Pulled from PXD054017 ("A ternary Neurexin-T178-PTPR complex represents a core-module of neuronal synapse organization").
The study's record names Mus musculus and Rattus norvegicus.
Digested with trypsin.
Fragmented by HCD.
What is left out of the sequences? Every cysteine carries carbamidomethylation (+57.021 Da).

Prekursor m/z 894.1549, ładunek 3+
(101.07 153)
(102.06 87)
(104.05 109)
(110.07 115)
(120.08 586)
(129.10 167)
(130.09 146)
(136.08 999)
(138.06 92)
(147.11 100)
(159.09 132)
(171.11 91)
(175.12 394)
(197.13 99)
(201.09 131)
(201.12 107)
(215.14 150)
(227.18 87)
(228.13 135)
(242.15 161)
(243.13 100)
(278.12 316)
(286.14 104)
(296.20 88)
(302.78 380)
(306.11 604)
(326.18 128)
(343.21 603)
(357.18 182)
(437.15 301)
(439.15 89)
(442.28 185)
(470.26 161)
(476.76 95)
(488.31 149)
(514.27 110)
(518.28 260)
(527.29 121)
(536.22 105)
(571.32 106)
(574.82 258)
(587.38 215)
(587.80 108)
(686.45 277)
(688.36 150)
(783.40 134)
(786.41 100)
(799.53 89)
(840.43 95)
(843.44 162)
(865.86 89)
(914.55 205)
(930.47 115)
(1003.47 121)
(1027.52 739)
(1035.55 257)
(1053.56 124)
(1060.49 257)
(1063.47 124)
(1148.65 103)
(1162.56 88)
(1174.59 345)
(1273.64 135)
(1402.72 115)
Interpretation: TPGDQILNLTILQVFPFTYESKR
Certainty: 90%
Modifications: none; Formula: C124H194N30O36; Theoretical neutral mass: 2679.4272 Da; Precursor error: +5.8 ppm; Share of listed intensity explained: 39%; Bonds covered: 7 of 22; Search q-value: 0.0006; Residues whose order the peaks leave open: T1-T10, I11-Q13, T18-K22
Ions assigned:
(101.07 153) (imm Q)
(102.06 87) (imm E)
(104.05 109) (unassigned)
(110.07 115) (unassigned)
(120.08 586) (imm F)
(129.10 167) (unassigned)
(130.09 146) (unassigned)
(136.08 999) (imm Y)
(138.06 92) (unassigned)
(147.11 100) (unassigned)
(159.09 132) (unassigned)
(171.11 91) (a2)
(175.12 394) (y1)
(197.13 99) (unassigned)
(201.09 131) (unassigned)
(201.12 107) (unassigned)
(215.14 150) (unassigned)
(227.18 87) (unassigned)
(228.13 135) (a3)
(242.15 161) (unassigned)
(243.13 100) (unassigned)
(278.12 316) (unassigned)
(286.14 104) (unassigned)
(296.20 88) (unassigned)
(302.78 380) (unassigned)
(306.11 604) (unassigned)
(326.18 128) (unassigned)
(343.21 603) (unassigned)
(357.18 182) (int. DQI)
(437.15 301) (unassigned)
(439.15 89) (unassigned)
(442.28 185) (unassigned)
(470.26 161) (int. DQIL)
(476.76 95) (unassigned)
(488.31 149) (unassigned)
(514.27 110) (y8++)
(518.28 260) (unassigned)
(527.29 121) (unassigned)
(536.22 105) (unassigned)
(571.32 106) (unassigned)
(574.82 258) (unassigned)
(587.38 215) (unassigned)
(587.80 108) (y9++)
(686.45 277) (unassigned)
(688.36 150) (unassigned)
(783.40 134) (y6)
(786.41 100) (unassigned)
(799.53 89) (unassigned)
(840.43 95) (unassigned)
(843.44 162) (unassigned)
(865.86 89) (unassigned)
(914.55 205) (unassigned)
(930.47 115) (y7)
(1003.47 121) (unassigned)
(1027.52 739) (y8)
(1035.55 257) (b10-H2O)
(1053.56 124) (b10)
(1060.49 257) (unassigned)
(1063.47 124) (unassigned)
(1148.65 103) (b11-H2O)
(1162.56 88) (unassigned)
(1174.59 345) (y9)
(1273.64 135) (y10)
(1402.72 115) (unassigned)